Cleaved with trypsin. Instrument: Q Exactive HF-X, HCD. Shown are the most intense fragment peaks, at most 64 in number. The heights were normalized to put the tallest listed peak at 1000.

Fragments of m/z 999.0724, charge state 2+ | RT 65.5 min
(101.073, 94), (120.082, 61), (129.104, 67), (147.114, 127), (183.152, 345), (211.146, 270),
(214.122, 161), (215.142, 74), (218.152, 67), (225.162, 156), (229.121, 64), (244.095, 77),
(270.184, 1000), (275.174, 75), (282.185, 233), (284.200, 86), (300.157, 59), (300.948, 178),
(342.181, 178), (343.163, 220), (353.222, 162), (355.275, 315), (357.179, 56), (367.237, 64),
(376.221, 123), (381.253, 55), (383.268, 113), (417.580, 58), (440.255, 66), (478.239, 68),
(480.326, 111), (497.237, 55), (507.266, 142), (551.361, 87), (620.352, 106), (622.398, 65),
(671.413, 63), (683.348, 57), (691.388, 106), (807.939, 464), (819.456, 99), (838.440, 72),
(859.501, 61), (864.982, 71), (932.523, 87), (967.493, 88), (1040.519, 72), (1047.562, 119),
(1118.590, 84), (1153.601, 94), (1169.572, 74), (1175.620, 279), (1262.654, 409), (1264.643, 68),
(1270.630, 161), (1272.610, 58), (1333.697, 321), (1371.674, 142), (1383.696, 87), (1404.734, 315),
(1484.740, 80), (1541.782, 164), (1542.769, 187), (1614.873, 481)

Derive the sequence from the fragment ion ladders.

The precursor at m/z 999.0724, charge 2+, has a neutral mass of 1996.130 Da.

y ladder from the C-terminus, baseline water + proton = 19.018:
y1 147.114: +128.096 = K
y2 218.152: +71.038 = A
y3 275.174: +57.022 = G
y4 376.221: +101.047 = T
y5 507.266: +131.045 = M
y6 620.352: +113.086 = L/I
y7 691.388: +71.036 = A
y8 819.456: +128.068 = Q
y10 1047.562: +228.106 = a gap (could be D + L/I, or E + V, or M + P, in either order)
y11 1118.590: +71.028 = A
y12 1175.620: +57.030 = G
y13 1262.654: +87.034 = S
y14 1333.697: +71.043 = A
y15 1404.734: +71.037 = A
y17 1614.873: +210.139 = a gap (could be L/I + P, in either order)
The last y ion falls 382.26 short of MH+, which corresponds to an unresolved gap

Beginning at a proton (1.007), read the b ions from the N-terminus:
b 270.184: +269.177 = a gap (could be L/I + R, in either order)
b 383.268: +113.084 = L/I
b 480.326: +97.058 = P

The complement of y 1404.734 lies 113.08 from b 480.326: L/I

The steps fix [gap 269.177]LPLAASGA[gap 228.106]QALMTGAK, where a mass stands for residues that they leave open. Mass does not tell L from I, so L stands for either.

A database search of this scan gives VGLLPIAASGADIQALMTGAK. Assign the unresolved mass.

- VGL: calculated 269.174, observed 269.177
- DI: calculated 228.111, observed 228.106
Total: 1996.103 Da calculated, 1996.130 Da from the precursor.

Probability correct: 0.99
Peak annotations:
  147.114 y1+
  218.152 y2+
  275.174 y3+
  376.221 y4+
  507.266 y5+
  620.352 y6+
  691.388 y7+
  819.456 y8+
  1047.562 y10+
  1118.590 y11+
  1175.620 y12+
  1262.654 y13+
  1333.697 y14+
  1404.734 y15+
  1614.873 y17+
  807.939 y17++
  270.184 b3+
  383.268 b4+
  480.326 b5+
  129.104 a2+
  355.275 a4+
  183.152 int. LP-CO
  211.146 int. LP
  229.121 int. DI
  244.095 int. GAD
  282.185 int. PIA
  284.200 int. GLL
  300.157 int. ADI
  353.222 int. PIAA
  357.179 int. DIQ
  381.253 int. GLLP
  440.255 int. PIAAS
  101.073 immonium Q